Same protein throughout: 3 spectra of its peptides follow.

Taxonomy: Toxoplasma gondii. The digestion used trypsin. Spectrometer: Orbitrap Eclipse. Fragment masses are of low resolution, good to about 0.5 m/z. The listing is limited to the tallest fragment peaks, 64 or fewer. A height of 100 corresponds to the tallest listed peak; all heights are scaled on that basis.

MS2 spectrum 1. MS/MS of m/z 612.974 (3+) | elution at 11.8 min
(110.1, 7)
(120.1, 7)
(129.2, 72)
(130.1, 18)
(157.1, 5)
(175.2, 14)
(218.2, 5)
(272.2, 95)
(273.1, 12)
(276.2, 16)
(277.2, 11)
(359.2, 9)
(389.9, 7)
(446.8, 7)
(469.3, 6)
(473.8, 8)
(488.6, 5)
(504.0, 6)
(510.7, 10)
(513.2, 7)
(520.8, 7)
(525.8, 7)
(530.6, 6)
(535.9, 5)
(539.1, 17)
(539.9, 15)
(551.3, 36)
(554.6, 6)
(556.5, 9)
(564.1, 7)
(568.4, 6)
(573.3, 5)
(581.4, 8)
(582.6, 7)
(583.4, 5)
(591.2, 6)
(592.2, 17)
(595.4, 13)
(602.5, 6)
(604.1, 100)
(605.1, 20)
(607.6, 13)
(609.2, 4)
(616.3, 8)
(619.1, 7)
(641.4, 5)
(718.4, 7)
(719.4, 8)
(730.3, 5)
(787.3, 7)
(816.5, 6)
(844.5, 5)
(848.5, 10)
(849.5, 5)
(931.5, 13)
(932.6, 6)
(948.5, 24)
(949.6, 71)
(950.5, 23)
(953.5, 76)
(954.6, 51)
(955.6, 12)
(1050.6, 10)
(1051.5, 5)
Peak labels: y1 175.2; y2 276.2; y6 602.5; y8 730.3; y9 787.3; y10 844.5; y12²⁺ 530.6; b7 641.4; b8²⁺ 389.9; b9²⁺ 446.8; b11 1050.6; b11²⁺ 525.8; y1-H2O 157.1; Imm-H 110.1; b11 M+1 1051.5
Best match: TRAPAGSHNTGGGAPAASTR
Certainty: 0.99
Runners-up: none

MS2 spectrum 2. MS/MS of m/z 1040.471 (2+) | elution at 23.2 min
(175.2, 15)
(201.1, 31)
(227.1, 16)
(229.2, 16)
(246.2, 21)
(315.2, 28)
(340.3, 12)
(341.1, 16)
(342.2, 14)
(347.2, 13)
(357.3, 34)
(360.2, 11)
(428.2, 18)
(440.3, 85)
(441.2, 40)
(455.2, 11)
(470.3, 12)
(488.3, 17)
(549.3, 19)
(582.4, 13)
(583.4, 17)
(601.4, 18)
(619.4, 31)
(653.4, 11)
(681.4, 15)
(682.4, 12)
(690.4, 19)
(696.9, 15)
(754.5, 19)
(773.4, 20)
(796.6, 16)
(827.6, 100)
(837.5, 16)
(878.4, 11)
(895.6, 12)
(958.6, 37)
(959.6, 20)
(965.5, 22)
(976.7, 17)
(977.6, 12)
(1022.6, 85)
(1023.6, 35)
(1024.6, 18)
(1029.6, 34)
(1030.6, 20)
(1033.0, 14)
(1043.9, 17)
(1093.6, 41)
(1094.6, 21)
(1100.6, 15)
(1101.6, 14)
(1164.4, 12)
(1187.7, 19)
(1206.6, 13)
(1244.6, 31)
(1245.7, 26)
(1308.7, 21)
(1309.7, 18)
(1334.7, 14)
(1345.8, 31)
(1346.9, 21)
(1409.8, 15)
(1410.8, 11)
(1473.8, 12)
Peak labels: y1 175.2; y2 246.2; y3 347.2; y6 619.4; y7 690.4; y8 837.5; y9 965.5; y10 1022.6; y11 1093.6; y14 1308.7; y15 1409.8; b2 229.2; b3 357.3; b4 428.2; y6-H2O 601.4; b3-NH3 340.3; b6-H2O 653.4; b7-H2O 754.5; a2 201.1; y10 M+1 1023.6; y11 M+1 1094.6; y14 M+1 1309.7; y15 M+1 1410.8
Best match: DLQADQTGSAAGQM(ox)AGSQTAR
Certainty: 0.99
Runners-up: none

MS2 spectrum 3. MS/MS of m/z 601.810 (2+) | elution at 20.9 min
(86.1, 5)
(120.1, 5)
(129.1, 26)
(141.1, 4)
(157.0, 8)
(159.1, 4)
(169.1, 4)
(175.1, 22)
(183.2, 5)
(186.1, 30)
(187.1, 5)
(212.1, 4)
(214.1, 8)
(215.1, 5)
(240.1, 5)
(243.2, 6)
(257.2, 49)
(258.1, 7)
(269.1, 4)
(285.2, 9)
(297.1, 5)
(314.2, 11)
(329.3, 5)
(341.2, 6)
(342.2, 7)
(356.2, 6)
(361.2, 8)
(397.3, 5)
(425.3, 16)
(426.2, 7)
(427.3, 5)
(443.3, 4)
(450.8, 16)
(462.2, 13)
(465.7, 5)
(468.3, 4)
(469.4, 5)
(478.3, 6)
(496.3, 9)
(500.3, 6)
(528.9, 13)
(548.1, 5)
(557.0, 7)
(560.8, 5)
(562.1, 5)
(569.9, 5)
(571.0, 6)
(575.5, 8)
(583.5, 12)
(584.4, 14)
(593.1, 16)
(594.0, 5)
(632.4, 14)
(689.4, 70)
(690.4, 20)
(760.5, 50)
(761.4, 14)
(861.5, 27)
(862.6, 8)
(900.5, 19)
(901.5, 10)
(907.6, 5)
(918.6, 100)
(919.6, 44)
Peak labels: y1 175.1; y3 361.2; y4 462.2; y5 575.5; y6 632.4; y7 689.4; y8 760.5; y9 861.5; y10 918.6; b2 129.1; b3 186.1; b4 285.2; b5 342.2; b6 443.3; y10-H2O 900.5; y10-H2O²⁺ 450.8; y12-H2O²⁺ 528.9; b6-H2O 425.3; b7-H2O 496.3; a4 257.2; a5 314.2; precursor-H2O²⁺ 593.1; Imm-L/I 86.1; y7 M+1 690.4; y8 M+1 761.4; y9 M+1 862.6; y10 M+1 919.6
Best match: AGGVGTAGGLTGER
Certainty: 0.99
Runners-up: none

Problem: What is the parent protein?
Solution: Uncharacterized protein (TGME49_243200, A0A125YT41).

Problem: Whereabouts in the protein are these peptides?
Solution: AGGVGTAGGLTGER (90-103), DLQADQTGSAAGQMAGSQTAR (635-655), TRAPAGSHNTGGGAPAASTR (824-843).

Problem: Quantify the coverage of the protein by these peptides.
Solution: They account for 55 of the protein's 1258 residues (4%).